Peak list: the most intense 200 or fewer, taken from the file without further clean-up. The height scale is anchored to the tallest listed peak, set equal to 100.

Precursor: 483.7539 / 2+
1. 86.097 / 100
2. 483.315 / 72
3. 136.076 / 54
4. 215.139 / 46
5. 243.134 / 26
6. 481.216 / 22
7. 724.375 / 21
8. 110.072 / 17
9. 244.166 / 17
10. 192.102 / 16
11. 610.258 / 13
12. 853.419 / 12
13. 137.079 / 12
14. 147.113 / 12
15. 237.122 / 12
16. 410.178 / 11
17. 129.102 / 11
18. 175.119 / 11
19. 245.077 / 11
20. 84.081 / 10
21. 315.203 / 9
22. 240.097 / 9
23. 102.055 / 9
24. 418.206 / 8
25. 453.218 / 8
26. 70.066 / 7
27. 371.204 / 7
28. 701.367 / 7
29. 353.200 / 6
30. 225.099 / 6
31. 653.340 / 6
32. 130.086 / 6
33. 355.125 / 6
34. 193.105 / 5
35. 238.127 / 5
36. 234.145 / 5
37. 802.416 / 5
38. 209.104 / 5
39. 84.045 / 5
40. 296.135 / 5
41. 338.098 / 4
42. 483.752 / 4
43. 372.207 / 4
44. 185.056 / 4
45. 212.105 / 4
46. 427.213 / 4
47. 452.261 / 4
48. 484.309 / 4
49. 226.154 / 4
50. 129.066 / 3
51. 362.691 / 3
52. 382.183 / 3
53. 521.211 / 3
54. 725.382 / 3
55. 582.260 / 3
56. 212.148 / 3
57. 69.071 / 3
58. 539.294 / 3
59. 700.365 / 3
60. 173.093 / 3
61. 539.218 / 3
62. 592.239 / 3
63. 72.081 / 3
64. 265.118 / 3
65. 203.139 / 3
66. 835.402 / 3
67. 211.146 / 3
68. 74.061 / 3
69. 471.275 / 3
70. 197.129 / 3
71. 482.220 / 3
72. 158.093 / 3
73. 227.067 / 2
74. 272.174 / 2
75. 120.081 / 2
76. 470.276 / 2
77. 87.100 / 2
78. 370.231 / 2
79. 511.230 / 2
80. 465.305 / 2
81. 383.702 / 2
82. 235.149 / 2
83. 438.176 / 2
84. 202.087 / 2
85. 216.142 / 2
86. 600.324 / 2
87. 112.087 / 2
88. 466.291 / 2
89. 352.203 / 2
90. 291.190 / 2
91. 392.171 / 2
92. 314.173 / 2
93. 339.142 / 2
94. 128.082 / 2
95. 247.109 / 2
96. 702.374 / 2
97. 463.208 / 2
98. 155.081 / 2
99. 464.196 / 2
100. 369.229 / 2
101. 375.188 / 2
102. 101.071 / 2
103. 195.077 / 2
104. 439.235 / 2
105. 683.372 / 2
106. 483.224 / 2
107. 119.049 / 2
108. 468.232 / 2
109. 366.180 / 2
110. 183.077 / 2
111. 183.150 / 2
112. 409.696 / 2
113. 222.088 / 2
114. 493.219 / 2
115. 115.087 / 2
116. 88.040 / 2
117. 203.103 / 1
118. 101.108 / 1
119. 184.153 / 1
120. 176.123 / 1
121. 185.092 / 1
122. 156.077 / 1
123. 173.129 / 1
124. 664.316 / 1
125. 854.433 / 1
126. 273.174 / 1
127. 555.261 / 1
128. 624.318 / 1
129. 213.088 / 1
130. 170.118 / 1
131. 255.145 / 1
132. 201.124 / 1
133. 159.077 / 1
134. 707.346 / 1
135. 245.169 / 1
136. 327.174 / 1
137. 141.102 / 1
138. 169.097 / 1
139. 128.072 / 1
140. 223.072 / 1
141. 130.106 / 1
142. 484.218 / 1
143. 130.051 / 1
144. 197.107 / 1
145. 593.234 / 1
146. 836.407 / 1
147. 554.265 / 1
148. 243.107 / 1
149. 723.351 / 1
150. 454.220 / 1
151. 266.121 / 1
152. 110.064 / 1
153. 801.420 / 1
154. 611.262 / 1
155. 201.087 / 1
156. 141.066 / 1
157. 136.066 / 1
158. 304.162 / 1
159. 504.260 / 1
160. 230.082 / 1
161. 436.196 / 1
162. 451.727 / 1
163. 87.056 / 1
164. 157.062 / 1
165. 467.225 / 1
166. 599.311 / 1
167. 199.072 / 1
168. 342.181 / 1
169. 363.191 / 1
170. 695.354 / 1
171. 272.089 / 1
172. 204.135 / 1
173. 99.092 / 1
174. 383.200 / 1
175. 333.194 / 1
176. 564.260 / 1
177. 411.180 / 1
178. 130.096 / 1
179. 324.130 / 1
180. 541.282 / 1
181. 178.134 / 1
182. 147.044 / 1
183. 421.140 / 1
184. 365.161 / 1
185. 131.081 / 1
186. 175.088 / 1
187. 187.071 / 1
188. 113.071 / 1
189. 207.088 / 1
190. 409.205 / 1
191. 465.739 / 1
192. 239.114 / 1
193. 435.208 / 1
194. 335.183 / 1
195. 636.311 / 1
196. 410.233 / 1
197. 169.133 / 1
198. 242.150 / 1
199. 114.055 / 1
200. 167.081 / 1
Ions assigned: 70.066 -> immonium P; 84.045 -> immonium E-H2O; 84.081 -> immonium K-NH3; 86.097 -> immonium L/I; 87.056 -> immonium N; 87.100 -> immonium L/I 13C; 101.108 -> immonium K; 102.055 -> immonium E; 110.072 -> immonium H; 129.102 -> y1-H2O; 130.086 -> y1-NH3; 141.102 -> int AP-CO; 147.113 -> y1; 169.097 -> int AP; 173.093 -> int EA-CO; 183.077 -> int EA-H2O; 201.087 -> int EA; 207.088 -> int SH-H2O; 209.104 -> int HA; 215.139 -> a2; 216.142 -> a2 13C; 225.099 -> int SH; 226.154 -> y2-H2O; 243.134 -> b2; 244.166 -> y2; 245.169 -> y2 13C; 296.135 -> int SHA; 314.173 -> b3; 315.203 -> y3; 327.174 -> y6(2+); 339.142 -> int NSH; 362.691 -> y7(2+); 363.191 -> y7(2+) 13C; 410.178 -> int ANSH; 411.180 -> int ANSH 13C; 418.206 -> y8-H2O(2+); 427.213 -> y8(2+); 452.261 -> y4; 483.752 -> p(2+); 539.294 -> y5; 636.311 -> y6-NH3; 653.340 -> y6; 707.346 -> y7-NH3; 723.351 -> b7; 724.375 -> y7; 725.382 -> y7 13C; 835.402 -> y8-H2O; 836.407 -> y8-H2O 13C; 853.419 -> y8
Peptide: IEANSHAPK - near certain, 99%
Molecular formula: C41H67N13O14
Precursor error: +0.2 ppm
Bonds covered: 8 of 8
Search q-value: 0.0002
Taxon: Caenorhabditis elegans

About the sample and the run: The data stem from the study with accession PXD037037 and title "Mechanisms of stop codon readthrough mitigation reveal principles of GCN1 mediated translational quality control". Organisms in this study: Caenorhabditis elegans and Homo sapiens. Proteolysis was carried out with trypsin. The mass spectrometer used was Q Exactive HF, with HCD as the fragmentation method.